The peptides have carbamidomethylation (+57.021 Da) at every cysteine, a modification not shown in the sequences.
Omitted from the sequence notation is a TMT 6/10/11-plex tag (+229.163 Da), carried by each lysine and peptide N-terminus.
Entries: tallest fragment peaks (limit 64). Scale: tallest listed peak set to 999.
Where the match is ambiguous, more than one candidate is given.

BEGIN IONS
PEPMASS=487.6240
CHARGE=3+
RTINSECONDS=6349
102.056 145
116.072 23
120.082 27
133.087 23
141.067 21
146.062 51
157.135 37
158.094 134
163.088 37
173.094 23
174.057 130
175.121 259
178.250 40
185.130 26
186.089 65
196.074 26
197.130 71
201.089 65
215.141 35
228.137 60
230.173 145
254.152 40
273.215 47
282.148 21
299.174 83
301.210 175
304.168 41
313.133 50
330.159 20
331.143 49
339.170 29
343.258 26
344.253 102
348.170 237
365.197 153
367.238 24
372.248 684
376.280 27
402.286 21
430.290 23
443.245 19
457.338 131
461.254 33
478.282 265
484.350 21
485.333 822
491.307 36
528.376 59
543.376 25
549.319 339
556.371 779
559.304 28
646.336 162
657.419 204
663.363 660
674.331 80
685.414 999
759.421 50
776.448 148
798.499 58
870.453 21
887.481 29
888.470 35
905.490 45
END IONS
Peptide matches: {"AAIAEINALW[Trp->Kynurenin]R": "probable"}
Precursor mass error: +10.4 ppm; Explained intensity: 87%; Backbone bonds with an ion: 10 of 10; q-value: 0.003; Neutral mass: 1459.850 Da; Order not shown by the fragments: none
Explained peaks: b5 (685.414), b3 (485.333), b4 (556.371), b2 (372.248), y5 (663.363), y4 (549.319), y3 (478.282), y1 (175.121), y2-NH3 (348.170), a5 (657.419), b1 (301.210), y5-NH3 (646.336), y2 (365.197), y6 (776.448), imm E (102.056), tag ion (230.173), y1-NH3 (158.094), a3 (457.338), a2 (344.253), internal INA (299.174), internal AE (201.089), internal NA (186.089), internal IN (228.137), a4 (528.376), b6 (798.499), y6-NH3 (759.421), a1 (273.215), y7 (905.490), internal LW[Trp->Kynurenin] (304.168), internal AI-CO (157.135), y7-NH3 (888.470), y3-NH3 (461.254), y7-H2O (887.481), internal AI (185.130), internal AE-CO (173.094)

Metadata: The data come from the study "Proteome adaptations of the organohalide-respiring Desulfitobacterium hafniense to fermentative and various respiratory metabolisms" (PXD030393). Material from Desulfitobacterium hafniense DCB-2 was analysed. Recorded for this sample: strain: DCB-2; material: cells; extract: OFF-Gel peptide fraction; fraction: 07. Cleaved with trypsin. Acquisition details: instrument Orbitrap Fusion Lumos, fragmentation HCD.